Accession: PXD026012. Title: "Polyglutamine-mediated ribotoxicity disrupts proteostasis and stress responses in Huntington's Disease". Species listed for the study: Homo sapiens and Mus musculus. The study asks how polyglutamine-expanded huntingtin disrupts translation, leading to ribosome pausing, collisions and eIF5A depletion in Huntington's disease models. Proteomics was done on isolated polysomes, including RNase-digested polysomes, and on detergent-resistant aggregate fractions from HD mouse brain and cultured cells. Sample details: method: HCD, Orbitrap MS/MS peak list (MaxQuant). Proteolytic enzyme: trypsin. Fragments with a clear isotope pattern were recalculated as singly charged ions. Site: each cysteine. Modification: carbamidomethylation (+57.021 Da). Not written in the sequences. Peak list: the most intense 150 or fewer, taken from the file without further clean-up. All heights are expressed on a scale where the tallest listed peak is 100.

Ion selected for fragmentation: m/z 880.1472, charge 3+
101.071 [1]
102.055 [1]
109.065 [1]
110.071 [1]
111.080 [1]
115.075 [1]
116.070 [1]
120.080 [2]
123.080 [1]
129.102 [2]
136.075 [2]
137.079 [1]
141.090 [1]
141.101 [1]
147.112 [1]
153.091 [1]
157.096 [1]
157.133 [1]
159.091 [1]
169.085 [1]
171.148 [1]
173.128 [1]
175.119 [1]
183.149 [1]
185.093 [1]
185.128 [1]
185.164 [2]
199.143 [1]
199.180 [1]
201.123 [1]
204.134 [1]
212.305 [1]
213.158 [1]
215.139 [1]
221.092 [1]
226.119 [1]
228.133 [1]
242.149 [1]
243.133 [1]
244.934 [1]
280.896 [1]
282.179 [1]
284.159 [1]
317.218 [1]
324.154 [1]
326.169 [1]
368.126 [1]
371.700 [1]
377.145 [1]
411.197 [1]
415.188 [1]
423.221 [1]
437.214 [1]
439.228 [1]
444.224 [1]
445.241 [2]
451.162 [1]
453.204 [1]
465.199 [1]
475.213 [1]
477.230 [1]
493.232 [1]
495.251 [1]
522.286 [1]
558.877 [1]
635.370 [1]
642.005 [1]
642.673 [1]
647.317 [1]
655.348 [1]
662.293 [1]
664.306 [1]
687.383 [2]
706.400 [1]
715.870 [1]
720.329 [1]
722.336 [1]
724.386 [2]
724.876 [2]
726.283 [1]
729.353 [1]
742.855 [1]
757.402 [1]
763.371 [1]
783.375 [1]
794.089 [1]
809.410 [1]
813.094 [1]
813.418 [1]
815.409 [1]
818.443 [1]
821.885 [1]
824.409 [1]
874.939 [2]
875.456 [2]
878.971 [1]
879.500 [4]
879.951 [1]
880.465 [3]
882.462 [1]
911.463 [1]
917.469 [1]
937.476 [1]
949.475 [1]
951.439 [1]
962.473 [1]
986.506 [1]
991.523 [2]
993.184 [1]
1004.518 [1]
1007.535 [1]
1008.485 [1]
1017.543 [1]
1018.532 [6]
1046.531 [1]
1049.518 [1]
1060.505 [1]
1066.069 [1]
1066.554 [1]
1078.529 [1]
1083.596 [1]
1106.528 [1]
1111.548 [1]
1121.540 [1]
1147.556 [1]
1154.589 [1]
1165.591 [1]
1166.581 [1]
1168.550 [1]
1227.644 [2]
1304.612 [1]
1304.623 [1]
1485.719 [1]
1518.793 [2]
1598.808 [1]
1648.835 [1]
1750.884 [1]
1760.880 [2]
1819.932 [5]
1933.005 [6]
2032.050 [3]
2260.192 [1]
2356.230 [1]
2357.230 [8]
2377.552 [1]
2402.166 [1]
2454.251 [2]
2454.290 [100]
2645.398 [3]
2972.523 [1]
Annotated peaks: [(2454.290, "y(22)"), (2357.230, "y(21)"), (1933.005, "y(17)"), (1819.932, "y(16)"), (2032.050, "y(18)"), (120.080, "Imm-F"), (136.075, "Imm-Y"), (724.386, "y(12)(2+)"), (1518.793, "y(13)"), (874.939, "y(15)(2+)"), (1227.644, "y(22)(2+)"), (185.164, "VI-28 internal"), (185.128, "b(2)"), (201.123, "SL internal"), (173.128, "SL-28 internal"), (824.409, "y(14)(2+)"), (522.286, "PPEVV internal"), (815.409, "y(14)-18(2+)"), (635.370, "PPEVVI internal"), (423.221, "PPEV internal"), (157.133, "a(2)"), (1066.069, "y(19)(2+)"), (102.055, "Imm-E"), (2260.192, "y(20)"), (324.154, "PPE internal"), (715.870, "y(12)-17(2+)"), (175.119, "y(1)"), (371.700, "y(5)(2+)"), (1007.535, "y(18)-18(2+)"), (171.148, "VV-28 internal"), (213.158, "VI internal"), (706.400, "b(7)"), (326.169, "PEV internal"), (199.143, "VV internal"), (282.179, "b(3)"), (157.096, "PS-28 internal"), (185.093, "PS internal"), (137.079, "Imm-Y isotope")]
Possible sequences:
1. LAPPEVVIATEAPPPSLVDRYFTR | 0.90
Chemical formula: C122H192N30O35 | Monoisotopic mass: 2637.4166 Da | Precursor mass error: +1.2 ppm | Matched intensity: 65% | Protein: Protein Abitram (Abitram, Q80ZQ9) | Location: 11-34 | Organism: Mus musculus | Neutral mass: 2637.420 Da | Order taken from the database: L1-A2, P13-D19, R20-T23